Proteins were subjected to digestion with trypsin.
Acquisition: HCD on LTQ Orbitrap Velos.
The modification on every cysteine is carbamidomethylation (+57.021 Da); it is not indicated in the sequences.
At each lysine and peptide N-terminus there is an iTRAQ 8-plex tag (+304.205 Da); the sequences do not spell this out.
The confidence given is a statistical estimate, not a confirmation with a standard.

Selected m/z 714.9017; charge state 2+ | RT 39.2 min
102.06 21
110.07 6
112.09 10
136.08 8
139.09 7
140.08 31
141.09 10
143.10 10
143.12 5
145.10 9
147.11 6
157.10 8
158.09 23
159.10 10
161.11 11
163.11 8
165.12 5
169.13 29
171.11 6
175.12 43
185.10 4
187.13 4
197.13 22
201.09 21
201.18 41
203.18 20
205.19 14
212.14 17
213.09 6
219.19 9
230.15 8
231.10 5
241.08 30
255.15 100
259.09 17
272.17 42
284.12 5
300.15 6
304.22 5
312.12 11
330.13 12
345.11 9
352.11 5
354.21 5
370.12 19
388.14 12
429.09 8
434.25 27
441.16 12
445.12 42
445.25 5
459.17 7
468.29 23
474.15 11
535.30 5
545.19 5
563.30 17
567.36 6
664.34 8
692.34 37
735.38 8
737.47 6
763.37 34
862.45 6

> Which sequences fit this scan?
EEEAVVPVPR (prob. 99%)

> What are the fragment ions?
y(1) (175.12) | y(2) (272.17) | y(4) (468.29) | y(5) (567.36) | y(7) (737.47) | b(1) (434.25) | b(2) (563.30) | b(3) (692.34) | b(4) (763.37) | b(5) (862.45) | y(1)-NH3 (158.09) | y(2)-NH3 (255.15) | y(3)-NH3 (354.21) | a(2) (535.30) | a(3) (664.34) | a(4) (735.38) | int EAV (300.15) | int EEA-H2O (312.12) | int EEA (330.13) | Imm-E (102.06) | Imm-R-NH3 (112.09)